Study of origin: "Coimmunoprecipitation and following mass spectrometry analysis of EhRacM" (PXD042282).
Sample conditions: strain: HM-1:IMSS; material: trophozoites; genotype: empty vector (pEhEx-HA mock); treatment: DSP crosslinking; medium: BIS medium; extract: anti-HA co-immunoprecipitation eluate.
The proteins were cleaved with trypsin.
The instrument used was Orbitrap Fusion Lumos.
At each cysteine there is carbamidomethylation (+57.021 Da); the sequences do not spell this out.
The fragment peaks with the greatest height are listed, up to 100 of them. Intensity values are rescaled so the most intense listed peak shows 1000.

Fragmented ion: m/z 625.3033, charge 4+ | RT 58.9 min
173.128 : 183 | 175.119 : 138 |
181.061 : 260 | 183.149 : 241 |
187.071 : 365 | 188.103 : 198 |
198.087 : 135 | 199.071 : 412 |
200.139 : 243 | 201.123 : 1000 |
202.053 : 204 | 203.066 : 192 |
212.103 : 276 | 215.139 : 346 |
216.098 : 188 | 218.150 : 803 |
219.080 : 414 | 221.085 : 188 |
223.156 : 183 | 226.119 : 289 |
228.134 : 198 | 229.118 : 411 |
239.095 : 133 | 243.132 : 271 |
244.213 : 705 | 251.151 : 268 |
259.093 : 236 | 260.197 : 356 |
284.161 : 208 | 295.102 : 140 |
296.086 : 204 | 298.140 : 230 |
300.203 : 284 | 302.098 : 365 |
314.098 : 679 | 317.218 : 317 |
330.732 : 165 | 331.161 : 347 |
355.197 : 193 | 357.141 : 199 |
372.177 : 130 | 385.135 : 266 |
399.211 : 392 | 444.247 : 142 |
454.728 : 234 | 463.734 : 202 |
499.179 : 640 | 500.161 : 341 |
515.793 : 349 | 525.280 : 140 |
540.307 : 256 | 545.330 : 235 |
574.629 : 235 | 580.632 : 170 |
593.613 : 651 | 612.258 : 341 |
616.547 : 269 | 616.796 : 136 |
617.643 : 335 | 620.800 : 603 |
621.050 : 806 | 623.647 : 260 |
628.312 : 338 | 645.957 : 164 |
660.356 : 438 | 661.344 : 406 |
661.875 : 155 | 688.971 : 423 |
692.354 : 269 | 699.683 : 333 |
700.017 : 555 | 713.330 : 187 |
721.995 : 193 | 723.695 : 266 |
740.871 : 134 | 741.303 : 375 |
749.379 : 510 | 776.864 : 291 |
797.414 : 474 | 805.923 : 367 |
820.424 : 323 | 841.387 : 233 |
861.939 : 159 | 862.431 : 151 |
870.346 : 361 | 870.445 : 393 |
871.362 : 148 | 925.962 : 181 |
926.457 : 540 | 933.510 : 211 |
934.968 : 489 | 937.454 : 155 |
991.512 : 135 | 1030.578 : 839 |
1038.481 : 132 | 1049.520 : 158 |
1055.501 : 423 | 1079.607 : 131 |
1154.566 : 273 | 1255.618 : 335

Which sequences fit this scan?
1. QSDADLEELNKTVEEHDEVVAK: confident, 99%

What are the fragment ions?
internal DA 187.071; a(2) 188.103; b(2)-H2O 198.087; b(2)-NH3 199.071; y(2)-H2O 200.139; y(2)-NH3 201.123; internal SD 203.066; internal LE-CO 215.139; b(2) 216.098; y(2) 218.150; internal LN 228.134; internal DL 229.118; internal LE 243.132; internal EE 259.093; internal DAD 302.098; b(3)-NH3 314.098; y(3) 317.218; internal LEE 372.177; b(4)-NH3 385.135; y(7)++ 399.211; y(8)-H2O++ 454.728; y(8)++ 463.734; b(5)-H2O 499.179; b(5)-NH3 500.161; y(5) 545.330; y(15)+++ 580.632; b(6)-H2O 612.258; parent-H2O++++ 620.800; parent-NH3++++ 621.050; y(16)+++ 623.647; y(11)++ 628.312; y(6) 660.356; y(17)+++ 661.344; y(12)++ 692.354; y(18)+++ 699.683; y(18)+++ iso1 700.017; y(13)-NH3++ 740.871; b(7)-H2O 741.303; y(13)++ 749.379; y(7) 797.414; y(14)++ 805.923; y(15)-NH3++ 861.939; b(8)-H2O 870.346; y(15)++ 870.445; y(16)-H2O++ 925.962; y(8) 926.457; y(16)++ 934.968; y(17)++ 991.512; y(9)-NH3 1038.481; y(9) 1055.501; y(10) 1154.566; y(11) 1255.618